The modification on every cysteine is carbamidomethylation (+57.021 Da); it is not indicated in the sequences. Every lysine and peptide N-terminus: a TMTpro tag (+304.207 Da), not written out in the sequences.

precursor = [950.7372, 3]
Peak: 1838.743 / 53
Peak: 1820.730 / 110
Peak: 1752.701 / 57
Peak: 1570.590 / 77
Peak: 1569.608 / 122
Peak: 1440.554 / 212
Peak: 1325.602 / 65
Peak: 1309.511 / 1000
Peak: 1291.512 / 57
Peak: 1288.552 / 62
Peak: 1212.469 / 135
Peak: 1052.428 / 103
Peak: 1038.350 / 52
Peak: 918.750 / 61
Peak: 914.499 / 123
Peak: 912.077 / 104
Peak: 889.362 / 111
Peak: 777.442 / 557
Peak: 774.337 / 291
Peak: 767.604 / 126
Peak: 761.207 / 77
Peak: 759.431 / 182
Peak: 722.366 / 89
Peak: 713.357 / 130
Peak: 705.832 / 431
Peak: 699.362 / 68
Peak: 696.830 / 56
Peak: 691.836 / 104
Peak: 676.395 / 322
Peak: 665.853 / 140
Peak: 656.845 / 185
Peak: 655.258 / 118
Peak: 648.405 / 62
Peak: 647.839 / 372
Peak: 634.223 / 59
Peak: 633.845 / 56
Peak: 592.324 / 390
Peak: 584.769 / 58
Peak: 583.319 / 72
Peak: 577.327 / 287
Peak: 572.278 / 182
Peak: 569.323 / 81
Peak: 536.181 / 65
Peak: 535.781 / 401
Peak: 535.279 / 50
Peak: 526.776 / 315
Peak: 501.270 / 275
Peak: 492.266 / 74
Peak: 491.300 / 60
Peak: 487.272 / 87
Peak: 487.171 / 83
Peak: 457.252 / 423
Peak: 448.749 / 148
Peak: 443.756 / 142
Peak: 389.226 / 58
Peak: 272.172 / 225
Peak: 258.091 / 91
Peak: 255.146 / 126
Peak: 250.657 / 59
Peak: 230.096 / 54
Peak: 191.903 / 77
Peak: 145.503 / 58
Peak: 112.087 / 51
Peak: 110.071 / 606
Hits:
  GSQVTHSS[Phospho]LEMPCYDSDDANPR (0.75)
  GSQVTHS[Phospho]SLEMPCYDSDDANPR (0.25)
Positional isomers that this scan does not fully resolve.
Measured neutral mass: 2849.190 Da
Fragment matches (top candidate):
Peak: 1838.743 / 53 y16-H3PO4+
Peak: 1820.730 / 110 none
Peak: 1752.701 / 57 none
Peak: 1570.590 / 77 none
Peak: 1569.608 / 122 none
Peak: 1440.554 / 212 y12+
Peak: 1325.602 / 65 none
Peak: 1309.511 / 1000 y11+
Peak: 1291.512 / 57 y11-H2O+
Peak: 1288.552 / 62 none
Peak: 1212.469 / 135 y10+
Peak: 1052.428 / 103 y9+
Peak: 1038.350 / 52 none
Peak: 918.750 / 61 none
Peak: 914.499 / 123 b6+
Peak: 912.077 / 104 none
Peak: 889.362 / 111 y8+
Peak: 777.442 / 557 b5+
Peak: 774.337 / 291 y7+
Peak: 767.604 / 126 none
Peak: 761.207 / 77 none
Peak: 759.431 / 182 b5-H2O+
Peak: 722.366 / 89 b11-H3PO4++
Peak: 713.357 / 130 none
Peak: 705.832 / 431 b10++
Peak: 699.362 / 68 none
Peak: 696.830 / 56 b10-H2O++
Peak: 691.836 / 104 none
Peak: 676.395 / 322 b4+
Peak: 665.853 / 140 none
Peak: 656.845 / 185 b10-H3PO4++
Peak: 655.258 / 118 y11++
Peak: 648.405 / 62 none
Peak: 647.839 / 372 none
Peak: 634.223 / 59 none
Peak: 633.845 / 56 none
Peak: 592.324 / 390 b9-H3PO4++
Peak: 584.769 / 58 b8++
Peak: 583.319 / 72 none
Peak: 577.327 / 287 b3+
Peak: 572.278 / 182 y5+
Peak: 569.323 / 81 none
Peak: 536.181 / 65 internal PCYD
Peak: 535.781 / 401 b8-H3PO4++
Peak: 535.279 / 50 none
Peak: 526.776 / 315 none
Peak: 501.270 / 275 b7++
Peak: 492.266 / 74 b7-H2O++
Peak: 491.300 / 60 none
Peak: 487.272 / 87 none
Peak: 487.171 / 83 none
Peak: 457.252 / 423 y4+
Peak: 448.749 / 148 b6-H2O++
Peak: 443.756 / 142 none
Peak: 389.226 / 58 none
Peak: 272.172 / 225 y2+
Peak: 258.091 / 91 internal PC
Peak: 255.146 / 126 y2-NH3+
Peak: 250.657 / 59 none
Peak: 230.096 / 54 internal PC-CO
Peak: 191.903 / 77 none
Peak: 145.503 / 58 none
Peak: 112.087 / 51 Imm-R-NH3
Peak: 110.071 / 606 Imm-H

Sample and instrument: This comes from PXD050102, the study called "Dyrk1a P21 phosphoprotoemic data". Sample: Mus musculus. Proteolysis: trypsin. The peptide ions were fragmented by HCD; the mass spectrometer was Orbitrap Fusion.